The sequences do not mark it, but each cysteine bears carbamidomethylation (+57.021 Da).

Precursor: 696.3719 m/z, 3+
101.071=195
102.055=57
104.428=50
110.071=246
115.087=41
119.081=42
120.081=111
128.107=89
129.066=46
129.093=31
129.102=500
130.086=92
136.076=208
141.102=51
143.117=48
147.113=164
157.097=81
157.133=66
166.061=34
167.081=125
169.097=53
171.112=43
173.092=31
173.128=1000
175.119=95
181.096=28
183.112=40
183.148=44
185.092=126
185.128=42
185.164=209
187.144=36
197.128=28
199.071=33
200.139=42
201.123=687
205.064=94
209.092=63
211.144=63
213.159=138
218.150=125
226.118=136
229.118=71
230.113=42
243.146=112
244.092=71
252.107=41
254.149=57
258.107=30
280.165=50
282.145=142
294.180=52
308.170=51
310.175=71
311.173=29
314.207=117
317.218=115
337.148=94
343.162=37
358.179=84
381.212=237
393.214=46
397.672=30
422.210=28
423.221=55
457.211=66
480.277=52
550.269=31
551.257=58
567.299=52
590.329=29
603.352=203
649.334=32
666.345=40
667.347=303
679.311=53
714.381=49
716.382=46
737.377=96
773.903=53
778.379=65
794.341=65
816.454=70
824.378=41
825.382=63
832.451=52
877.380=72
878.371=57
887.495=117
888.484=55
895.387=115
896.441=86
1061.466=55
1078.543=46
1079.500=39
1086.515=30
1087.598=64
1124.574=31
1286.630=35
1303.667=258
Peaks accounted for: 147.11 is y1, 218.15 is y2, 317.22 is y3, 480.28 is y4, 666.35 is y6, 737.38 is y7, 1078.54 is y11, 1303.67 is y14, 716.38 is y15²⁺, 201.12 is b2, 314.21 is b3, 129.10 is y1-H2O, 130.09 is y1-NH3, 200.14 is y2-H2O, 832.45 is y8-H2O, 1286.63 is y14-NH3, 183.11 is b2-H2O, 173.13 is a2, 226.12 is internal PGA, 258.11 is internal AAD, 343.16 is internal VEN, 102.06 is imm. E, 136.08 is imm. Y
Match: TVLVENKPGAGGNIAADYVAK
Chance of being right: 90%
Also possible: none close
Mods: none
Calculated mass: 2086.1059 Da
Precursor mass error: -5.7 ppm
Matched intensity: 41%
Backbone bonds with an ion: 11 of 20
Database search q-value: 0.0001
Source protein: Tripartite tricarboxylate transporter family receptor (L490_3904, A0ABR4RBI3)
Position in protein: 61-81
Observed mass: 2086.094 Da
Order not shown by the fragments: T1-V2, V4-N6, P8-A10, G11-I14, A16-D17
Probably mixed in: LGHNEQDTPSLTQPLM[Oxidation]YK/3 at m/z 696.67, with 171.11 is b2, 308.17 is b3, 310.18 is y2, 457.21 is y3, 551.26 is b5, 667.35 is y5, 679.31 is b6, 794.34 is b7, 895.39 is b8

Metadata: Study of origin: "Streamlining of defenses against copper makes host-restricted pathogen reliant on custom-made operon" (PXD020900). Organism(s): Bordetella bronchiseptica. The sample: material: cells; medium: Stainer-Scholte medium. Cleaved with trypsin. Which instrument? Q Exactive.